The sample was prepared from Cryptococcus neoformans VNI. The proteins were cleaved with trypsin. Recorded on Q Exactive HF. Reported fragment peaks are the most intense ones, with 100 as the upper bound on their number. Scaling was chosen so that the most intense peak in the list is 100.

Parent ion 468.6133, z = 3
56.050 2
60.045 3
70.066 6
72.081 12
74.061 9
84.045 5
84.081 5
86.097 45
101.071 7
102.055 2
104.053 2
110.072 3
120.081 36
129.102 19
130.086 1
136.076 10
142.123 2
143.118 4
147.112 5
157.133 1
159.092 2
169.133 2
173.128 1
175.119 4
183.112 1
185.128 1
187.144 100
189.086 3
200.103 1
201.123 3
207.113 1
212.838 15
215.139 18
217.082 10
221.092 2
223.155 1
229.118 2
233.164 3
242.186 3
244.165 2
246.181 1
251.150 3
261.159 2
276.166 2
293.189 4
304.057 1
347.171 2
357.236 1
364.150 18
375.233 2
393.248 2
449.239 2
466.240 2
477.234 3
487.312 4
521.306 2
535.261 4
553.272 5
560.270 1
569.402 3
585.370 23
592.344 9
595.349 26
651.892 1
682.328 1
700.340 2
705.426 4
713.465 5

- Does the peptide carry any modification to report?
  No, none.

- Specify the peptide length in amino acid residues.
  12 residues.

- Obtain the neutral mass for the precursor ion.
  Evaluating 3 × (m/z − 1.00728) gives 1402.818 Da.

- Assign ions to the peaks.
  175.119 -> y1 +R, 276.166 -> y2 +T, 375.233 -> y3 +V, 585.370 -> y5 +PL, 293.189 -> y5^2+, 713.465 -> y6 +K, 357.236 -> y6^2+, 487.312 -> y8^2+ +FL, 595.349 -> y10^2+ +SE, 651.892 -> y11^2+ +I, 215.139 -> b2 +TI, 560.270 -> b5-H2O, 74.061 -> a1, 187.144 -> a2, 173.128 -> internal-IS-CO, 183.112 -> internal-IS-H2O, 189.086 -> internal-SE-CO, 201.123 -> internal-IS, 217.082 -> internal-SE, 233.164 -> internal-FL-CO, 242.186 -> internal-LK, 261.159 -> internal-FL, 364.150 -> internal-SEF, 477.234 -> internal-ISEF, 60.045 -> imm S, 70.066 -> imm P, 72.081 -> imm V, 84.045 -> imm E-H2O, 84.081 -> imm K-NH3, 86.097 -> imm L/I, 102.055 -> imm E, 120.081 -> imm F

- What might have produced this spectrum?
  TISEFLKPLVTR
Estimated probability: 99%

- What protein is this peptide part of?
  Dipeptidyl aminopeptidase (CNAG_06416, J9W104), residues 609 to 620.